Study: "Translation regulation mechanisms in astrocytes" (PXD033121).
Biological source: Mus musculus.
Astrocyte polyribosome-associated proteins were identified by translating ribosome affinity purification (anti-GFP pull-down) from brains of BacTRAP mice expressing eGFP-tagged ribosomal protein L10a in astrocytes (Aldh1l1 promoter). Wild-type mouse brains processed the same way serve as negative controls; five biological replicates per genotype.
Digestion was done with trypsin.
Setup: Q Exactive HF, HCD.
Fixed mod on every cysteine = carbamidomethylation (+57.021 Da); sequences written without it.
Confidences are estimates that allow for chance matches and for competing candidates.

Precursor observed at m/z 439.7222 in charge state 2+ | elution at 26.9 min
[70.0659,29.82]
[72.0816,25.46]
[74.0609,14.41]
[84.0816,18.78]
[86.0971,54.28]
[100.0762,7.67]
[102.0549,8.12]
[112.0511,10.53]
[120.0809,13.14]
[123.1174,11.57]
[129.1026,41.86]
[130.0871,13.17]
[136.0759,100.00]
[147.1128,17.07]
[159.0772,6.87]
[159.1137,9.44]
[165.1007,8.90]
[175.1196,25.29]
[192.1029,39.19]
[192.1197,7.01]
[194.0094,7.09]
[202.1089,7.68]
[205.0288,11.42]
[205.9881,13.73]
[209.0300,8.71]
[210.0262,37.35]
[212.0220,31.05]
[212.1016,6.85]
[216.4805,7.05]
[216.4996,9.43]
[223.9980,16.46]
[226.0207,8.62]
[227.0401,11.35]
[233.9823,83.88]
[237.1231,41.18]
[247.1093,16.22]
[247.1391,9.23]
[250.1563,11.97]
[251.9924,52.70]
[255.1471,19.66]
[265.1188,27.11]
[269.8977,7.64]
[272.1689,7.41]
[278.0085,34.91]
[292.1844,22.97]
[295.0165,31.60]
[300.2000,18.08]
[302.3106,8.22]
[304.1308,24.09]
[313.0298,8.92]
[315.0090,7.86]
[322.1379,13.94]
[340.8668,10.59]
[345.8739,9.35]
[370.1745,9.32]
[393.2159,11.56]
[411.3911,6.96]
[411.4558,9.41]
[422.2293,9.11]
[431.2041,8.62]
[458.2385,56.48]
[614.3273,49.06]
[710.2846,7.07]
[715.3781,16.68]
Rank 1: TYGVDPAR
ID confidence: 0.80
Next best: none in contention
Assignments: 136.08 immonium Y; 458.24 y4; 614.33 y6; 237.12 a2; 70.07 immonium P; 265.12 b2; 72.08 immonium V; 175.12 y1; 304.13 b3-H2O; 247.11 b2-H2O; 74.06 a1; 322.14 b3